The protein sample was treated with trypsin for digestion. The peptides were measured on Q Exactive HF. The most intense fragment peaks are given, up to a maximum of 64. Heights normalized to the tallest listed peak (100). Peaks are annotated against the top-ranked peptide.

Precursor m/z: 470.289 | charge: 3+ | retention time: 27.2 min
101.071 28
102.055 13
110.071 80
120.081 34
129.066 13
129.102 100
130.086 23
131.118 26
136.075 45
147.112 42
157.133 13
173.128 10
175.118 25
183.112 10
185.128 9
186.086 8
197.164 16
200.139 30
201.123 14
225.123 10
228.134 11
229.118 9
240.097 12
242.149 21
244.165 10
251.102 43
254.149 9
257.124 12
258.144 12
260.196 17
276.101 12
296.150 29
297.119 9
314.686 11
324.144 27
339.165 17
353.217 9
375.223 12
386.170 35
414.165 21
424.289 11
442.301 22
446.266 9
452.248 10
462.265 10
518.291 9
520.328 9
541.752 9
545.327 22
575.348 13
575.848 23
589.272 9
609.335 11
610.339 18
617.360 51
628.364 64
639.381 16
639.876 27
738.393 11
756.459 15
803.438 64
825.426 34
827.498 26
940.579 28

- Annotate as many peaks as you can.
  101.07,Q immonium
102.06,E immonium
129.10,y1-18
130.09,y1-17
147.11,y1
225.12,b2-17
242.15,b2
254.15,internal-PGV
258.14,y2-18
314.69,y6^2+
353.22,internal-PGVV
375.22,y3
452.25,b4-17
520.33,y10^2+
575.35,y11-18^2+
575.85,y11-17^2+
628.36,y6
639.38,y12-18^2+
639.88,y12-17^2+
756.46,y7
827.50,y8
940.58,y9

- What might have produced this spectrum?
  IQQVLAKPGVVEK
Chance of being right: 99%
Runners-up: -

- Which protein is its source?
  Glutathione synthetase (LOC116300109, A0A6P8IDZ1, Actinia tenebrosa), residues 330 to 342 (not unique: other genes encoding it, 1).